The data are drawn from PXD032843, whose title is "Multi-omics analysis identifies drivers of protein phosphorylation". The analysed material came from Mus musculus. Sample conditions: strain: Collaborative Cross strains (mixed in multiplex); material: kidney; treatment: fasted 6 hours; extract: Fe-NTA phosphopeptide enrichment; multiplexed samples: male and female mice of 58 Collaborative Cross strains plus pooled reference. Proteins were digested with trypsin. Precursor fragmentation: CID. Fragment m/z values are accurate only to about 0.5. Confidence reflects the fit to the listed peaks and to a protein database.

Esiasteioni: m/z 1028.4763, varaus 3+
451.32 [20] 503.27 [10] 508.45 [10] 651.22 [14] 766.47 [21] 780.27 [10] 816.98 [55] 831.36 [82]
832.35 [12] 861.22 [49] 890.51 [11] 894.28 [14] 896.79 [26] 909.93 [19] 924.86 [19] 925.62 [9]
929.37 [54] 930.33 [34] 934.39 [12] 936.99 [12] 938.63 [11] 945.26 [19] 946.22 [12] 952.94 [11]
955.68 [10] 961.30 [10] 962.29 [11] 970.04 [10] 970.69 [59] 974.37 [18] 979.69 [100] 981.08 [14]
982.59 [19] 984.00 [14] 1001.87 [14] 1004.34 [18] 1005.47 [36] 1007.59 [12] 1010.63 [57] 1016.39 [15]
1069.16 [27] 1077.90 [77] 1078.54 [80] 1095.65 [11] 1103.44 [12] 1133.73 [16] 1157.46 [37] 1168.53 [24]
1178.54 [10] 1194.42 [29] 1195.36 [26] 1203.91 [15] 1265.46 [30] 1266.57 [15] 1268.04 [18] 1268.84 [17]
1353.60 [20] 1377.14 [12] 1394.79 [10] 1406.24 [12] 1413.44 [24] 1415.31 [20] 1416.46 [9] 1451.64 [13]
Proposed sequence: [TMTpro]-S[Phospho]EQAEPPAAADTHEAGDQNEAEK[TMTpro]
Posterior probability: 0.99
Other contenders: none close
Modified residues: a TMTpro tag on the N-terminus, phosphorylation on S1 and a TMTpro tag on K23; Chemical formula: C112[13C]14H198N31[15N]4O52P; Calculated mass: 3082.4014 Da; Matched intensity: 49%; Bonds covered: 9 of 22; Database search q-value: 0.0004; Order not fixed by the main ion series: S1-E5, A8-D11, H13-G16, D17-Q18, A21-E22
Identified fragments: 831.36 (b5-H3PO4), 1077.90 (y18++), 816.98 (y12++), 929.37 (b5), 861.22 (b14-H3PO4++), 1005.47 (y6-NH3), 930.33 (b5 isotope), 1265.46 (y9 or b9), 1194.42 (y8 or b8), 766.47 (y11++), 451.32 (y1), 1353.60 (b11-H3PO4), 924.86 (b16-H3PO4++), 945.26 (y15++ or b15++), 982.59 (b17-H3PO4++), 909.93 (y14++ or b14++), 1268.04 (b22-H3PO4++), 1004.34 (y6-H2O), 974.37 (b16++), 651.22 (y3), 981.08 (y16++), 894.28 (y5), 1451.64 (b11), 832.35 (b5-H3PO4 isotope), 1103.44 (b19-H3PO4++), 1095.65 (b18++), 780.27 (y4), 503.27 (b2-H3PO4)